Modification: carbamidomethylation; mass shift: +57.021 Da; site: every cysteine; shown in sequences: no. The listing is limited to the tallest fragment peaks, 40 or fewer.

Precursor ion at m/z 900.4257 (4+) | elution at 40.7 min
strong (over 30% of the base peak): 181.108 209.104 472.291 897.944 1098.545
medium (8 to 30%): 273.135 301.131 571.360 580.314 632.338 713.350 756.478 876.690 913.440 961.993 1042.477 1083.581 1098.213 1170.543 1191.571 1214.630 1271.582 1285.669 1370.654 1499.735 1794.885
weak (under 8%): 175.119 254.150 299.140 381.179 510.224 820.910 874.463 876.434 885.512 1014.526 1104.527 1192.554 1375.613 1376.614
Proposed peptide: HAPGVSKEDAEEQTVKPGPEEAMS[+79.9663]EEGKVPLSR (highly likely)
PTMs: phosphorylation on S24
Theoretical neutral mass: 3597.6658 Da
Error: +2.2 ppm
Backbone bonds with an ion: 6 of 32
Protein: Microtubule-associated protein 1A (Map1a, Q9QYR6)
Residues: 1029-1061
Protein's organism: Mus musculus
Measured neutral mass: 3597.674 Da
Order not shown by the fragments: H1-A2, P3-E25, G27-K28, P30-S32
Fragment matches: y1 at 175.12 | a2 at 181.11 | b2 at 209.10 | internal PGV at 254.15 | internal PGPE at 381.18 | y4 at 472.29 | internal PGPEE at 510.22 | y5 at 571.36 | y7 at 756.48 | y15-H3PO4++ at 820.91 | y8 at 885.51 | y17-H3PO4++ at 897.94 | y18-H3PO4++ at 961.99 | y10-H3PO4 at 1083.58 | y11-H3PO4 at 1214.63 | y12-H3PO4 at 1285.67 | y17-H3PO4 at 1794.89

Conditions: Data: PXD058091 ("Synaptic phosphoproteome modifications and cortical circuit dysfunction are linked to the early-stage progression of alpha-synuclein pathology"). The specimen is from Mus musculus. Sample details: strain: C57; material: sensorimotor cortex homogenate; treatment: alpha-synuclein preformed fibrils; time: 3 months post-injection; extract: phosphopeptide enrichment (PolyMAC). The proteins were cleaved with trypsin. MS instrument: Orbitrap Fusion Lumos | fragmentation: HCD.